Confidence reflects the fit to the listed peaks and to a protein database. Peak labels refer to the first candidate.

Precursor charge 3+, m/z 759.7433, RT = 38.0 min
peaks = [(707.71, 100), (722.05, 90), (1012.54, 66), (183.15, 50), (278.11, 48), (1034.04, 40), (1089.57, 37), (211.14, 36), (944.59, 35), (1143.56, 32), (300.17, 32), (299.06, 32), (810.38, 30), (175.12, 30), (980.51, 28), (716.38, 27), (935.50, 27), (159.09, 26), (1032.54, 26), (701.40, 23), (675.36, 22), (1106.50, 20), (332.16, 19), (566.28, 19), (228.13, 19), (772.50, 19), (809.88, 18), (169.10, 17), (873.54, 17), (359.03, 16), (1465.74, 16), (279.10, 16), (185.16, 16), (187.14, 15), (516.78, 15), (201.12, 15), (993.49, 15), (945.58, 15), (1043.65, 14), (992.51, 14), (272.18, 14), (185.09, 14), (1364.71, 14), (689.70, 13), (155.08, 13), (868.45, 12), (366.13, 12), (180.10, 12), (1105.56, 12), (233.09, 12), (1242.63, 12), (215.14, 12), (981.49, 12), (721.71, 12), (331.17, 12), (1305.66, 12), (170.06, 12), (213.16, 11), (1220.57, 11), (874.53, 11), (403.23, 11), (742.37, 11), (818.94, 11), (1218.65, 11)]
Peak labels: 722.05: y19+++, 183.15: a2+, 1034.04: y18++, 1089.57: y10+, 211.14: b2+, 175.12: y1+, 935.50: y8+, 1032.54: y9+, 701.40: y6+, 332.16: PAY internal, 1465.74: y13+, 516.78: y9++, 1364.71: y12+, 689.70: y18+++, 868.45: y15++, 403.23: y3+, 818.94: y14++
Possible identities:
* IPPAYVK[+43.0058]TFQGPPHGIQVER, probability 90%
PTMs: carbamylation on K7
Formula: C105H161N29O28
Calculated mass: 2276.2066 Da
Precursor error: +0.7 ppm
Intensity explained: 33%
Observed mass: 2276.208 Da
Order not shown by the fragments: P3-Y5, F9-Q10, P13-H14, G15-Q17, V18-E19

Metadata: The sample originates from Nicotiana benthamiana. Sample details: material: leaf; treatment: biotin labelling; time: 2 h; extract: streptavidin enrichment of biotinylated proteins. enzyme=trypsin. The instrument in this experiment was Q Exactive; ions were fragmented by HCD.